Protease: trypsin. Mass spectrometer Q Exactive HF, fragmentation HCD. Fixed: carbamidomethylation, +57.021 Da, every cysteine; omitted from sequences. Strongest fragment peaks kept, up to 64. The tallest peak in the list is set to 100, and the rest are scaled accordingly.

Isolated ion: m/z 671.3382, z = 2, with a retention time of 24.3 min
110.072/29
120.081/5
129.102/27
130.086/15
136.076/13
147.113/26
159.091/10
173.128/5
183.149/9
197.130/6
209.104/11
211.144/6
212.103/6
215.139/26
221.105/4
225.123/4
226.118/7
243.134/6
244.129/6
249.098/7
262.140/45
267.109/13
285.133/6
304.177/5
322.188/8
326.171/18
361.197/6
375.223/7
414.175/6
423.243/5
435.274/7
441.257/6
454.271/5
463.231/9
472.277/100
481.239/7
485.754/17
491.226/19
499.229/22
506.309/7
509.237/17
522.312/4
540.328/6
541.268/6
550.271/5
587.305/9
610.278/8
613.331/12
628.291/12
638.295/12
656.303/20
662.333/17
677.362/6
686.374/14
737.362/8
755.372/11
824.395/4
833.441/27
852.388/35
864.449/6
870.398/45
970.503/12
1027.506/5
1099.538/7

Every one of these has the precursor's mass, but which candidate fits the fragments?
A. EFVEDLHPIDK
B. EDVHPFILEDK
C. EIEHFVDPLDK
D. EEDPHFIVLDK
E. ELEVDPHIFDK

C = EIEHFVDPLDK. Match counts for b and y ions: 5 for A, 2 for B, 16 for C, 3 for D and 7 for E.

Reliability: very high
Fragment matches: 110.072 [imm H] | 120.081 [imm F] | 129.102 [y(1)-H2O] | 130.086 [y(1)-NH3] | 147.113 [y(1)] | 183.149 [int. PL-CO] | 211.144 [int. PL] | 215.139 [a(2)] | 225.123 [b(2)-H2O] | 243.134 [b(2)] | 244.129 [y(2)-H2O] | 249.098 [int. EH-H2O] | 262.140 [y(2)] | 267.109 [int. EH] | 285.133 [int. HF] | 326.171 [int. DPL] | 375.223 [y(3)] | 414.175 [int. EHF] | 454.271 [y(4)-H2O] | 472.277 [y(4)] | 481.239 [a(4)] | 485.754 [y(8)++] | 491.226 [b(4)-H2O] | 499.229 [int. HFVD] | 509.237 [b(4)] | 541.268 [y(9)-H2O++] | 550.271 [y(9)++] | 587.305 [y(5)] | 638.295 [b(5)-H2O] | 656.303 [b(5)] | 662.333 [precursor-H2O++] | 686.374 [y(6)] | 737.362 [b(6)-H2O] | 755.372 [b(6)] | 833.441 [y(7)] | 852.388 [b(7)-H2O] | 870.398 [b(7)] | 970.503 [y(8)] | 1099.538 [y(9)]